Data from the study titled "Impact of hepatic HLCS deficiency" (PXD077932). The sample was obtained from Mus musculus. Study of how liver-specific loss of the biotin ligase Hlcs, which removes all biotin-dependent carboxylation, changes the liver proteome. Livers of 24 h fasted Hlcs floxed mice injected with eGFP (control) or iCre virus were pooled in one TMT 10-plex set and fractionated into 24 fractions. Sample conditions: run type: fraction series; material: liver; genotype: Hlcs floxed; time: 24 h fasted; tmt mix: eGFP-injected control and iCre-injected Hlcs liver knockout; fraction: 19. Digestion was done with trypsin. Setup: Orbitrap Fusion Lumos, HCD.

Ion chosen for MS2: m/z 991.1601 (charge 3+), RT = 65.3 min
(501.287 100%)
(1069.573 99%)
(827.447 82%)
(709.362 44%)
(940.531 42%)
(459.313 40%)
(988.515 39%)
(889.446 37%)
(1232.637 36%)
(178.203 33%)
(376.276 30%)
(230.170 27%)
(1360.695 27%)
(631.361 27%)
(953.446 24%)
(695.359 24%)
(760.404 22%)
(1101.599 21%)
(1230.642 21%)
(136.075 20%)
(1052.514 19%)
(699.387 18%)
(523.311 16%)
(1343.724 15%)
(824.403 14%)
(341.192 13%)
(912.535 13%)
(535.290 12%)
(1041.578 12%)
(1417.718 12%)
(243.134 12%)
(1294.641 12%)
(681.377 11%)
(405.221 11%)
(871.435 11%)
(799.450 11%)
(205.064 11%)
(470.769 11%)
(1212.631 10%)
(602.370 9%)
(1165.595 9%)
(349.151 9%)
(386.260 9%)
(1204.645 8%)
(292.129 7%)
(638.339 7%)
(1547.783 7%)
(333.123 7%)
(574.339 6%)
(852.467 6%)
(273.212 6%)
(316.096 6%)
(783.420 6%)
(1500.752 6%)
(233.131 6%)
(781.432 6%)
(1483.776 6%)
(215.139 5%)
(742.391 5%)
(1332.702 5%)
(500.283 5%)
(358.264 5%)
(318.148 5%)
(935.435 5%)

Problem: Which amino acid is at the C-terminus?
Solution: That is lysine (K).

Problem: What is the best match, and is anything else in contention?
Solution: (tmt)-GVDPTQIEYQGM(ox)IEIVEEGDM(ox)K(tmt) - 99%

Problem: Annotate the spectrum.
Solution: 501.287 [b3]; 1069.573 [b8]; 827.447 [b6]; 940.531 [b7]; 459.313 [y2-CH4SO]; 988.515 [y7-CH4SO]; 889.446 [y6-CH4SO]; 1232.637 [b9]; 376.276 [y1]; 230.170 [intact tag]; 1360.695 [b10]; 631.361 [y4-CH4SO]; 953.446 [y6]; 695.359 [y4]; 760.404 [y5-CH4SO]; 1101.599 [y8-CH4SO]; 1230.642 [y9-CH4SO]; 136.075 [Imm-Y]; 1052.514 [y7]; 699.387 [b5]; 523.311 [y2]; 1343.724 [y10-CH4SO]; 824.403 [y5]; 912.535 [a7]; 1041.578 [a8]; 1417.718 [b11]; 243.134 [int. IE]; 1294.641 [y9]; 681.377 [b5-H2O]; 799.450 [a6]; 205.064 [int. GM(ox)]; 1165.595 [y8]; 349.151 [int. YQG]; 386.260 [b2]; 1204.645 [a9]; 292.129 [int. YQ]; 638.339 [y3]; 1547.783 [y12-CH4SO]; 333.123 [int. QGM(ox)]; 574.339 [y3-CH4SO]; 1500.752 [b12-CH4SO]; 215.139 [int. IE-CO]; 1332.702 [a10]; 358.264 [a2]; 318.148 [int. GM(ox)I]; 935.435 [y6-H2O]